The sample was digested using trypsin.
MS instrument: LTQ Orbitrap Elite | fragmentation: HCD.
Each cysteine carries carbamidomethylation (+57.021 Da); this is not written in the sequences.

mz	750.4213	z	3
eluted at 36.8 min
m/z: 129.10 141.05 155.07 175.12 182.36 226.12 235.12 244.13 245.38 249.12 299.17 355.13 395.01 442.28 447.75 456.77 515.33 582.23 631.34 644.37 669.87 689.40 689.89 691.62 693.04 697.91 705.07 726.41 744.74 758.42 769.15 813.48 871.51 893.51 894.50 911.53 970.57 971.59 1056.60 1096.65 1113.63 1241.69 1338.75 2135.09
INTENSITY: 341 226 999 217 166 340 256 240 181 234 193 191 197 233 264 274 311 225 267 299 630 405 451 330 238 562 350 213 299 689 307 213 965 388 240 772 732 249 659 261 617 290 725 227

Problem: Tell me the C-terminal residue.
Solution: That is arginine (R).

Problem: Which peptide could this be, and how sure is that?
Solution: HPIKHQGLPQE(me)VLNENLLR
Certainty: 90%

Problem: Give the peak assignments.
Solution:
175.12 → y1
226.12 → PQ internal
235.12 → b2
299.17 → QGL internal
447.75 → b8-NH3++
515.33 → y4
631.34 → b11-H2O++
644.37 → y5
669.87 → y11++
689.89 → b12++
726.41 → y12++
744.74 → precursor-NH3+++
758.42 → y6
871.51 → y7
893.51 → b8-H2O
894.50 → b8-NH3
911.53 → b8
970.57 → y8
1056.60 → y18++
1113.63 → y9
1241.69 → y10
1338.75 → y11

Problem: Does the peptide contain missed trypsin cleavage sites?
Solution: The enzyme failed to cut after K4, giving a count of 1.